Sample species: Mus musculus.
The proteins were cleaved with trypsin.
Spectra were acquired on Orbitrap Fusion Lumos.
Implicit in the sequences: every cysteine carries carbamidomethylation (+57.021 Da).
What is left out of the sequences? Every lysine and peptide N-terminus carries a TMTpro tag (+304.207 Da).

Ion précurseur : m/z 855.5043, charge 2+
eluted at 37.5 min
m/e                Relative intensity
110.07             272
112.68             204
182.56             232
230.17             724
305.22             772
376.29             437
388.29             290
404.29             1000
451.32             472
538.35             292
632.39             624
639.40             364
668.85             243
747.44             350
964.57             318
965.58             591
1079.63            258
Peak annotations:
451.32  y1 +K
538.35  y2 +S
639.40  y3 +T
964.57  y6 +PDL
404.29  b1 +V
632.39  b3 +LD
376.29  a1
305.22  cleaved tag
Putative peptide: VLDNPDLTSK
Assignment confidence: confident, 99%
Mods: only the fixed ones; Calculated mass: 1708.9856 Da; Precursor error: +4.9 ppm; Explained intensity: 57%; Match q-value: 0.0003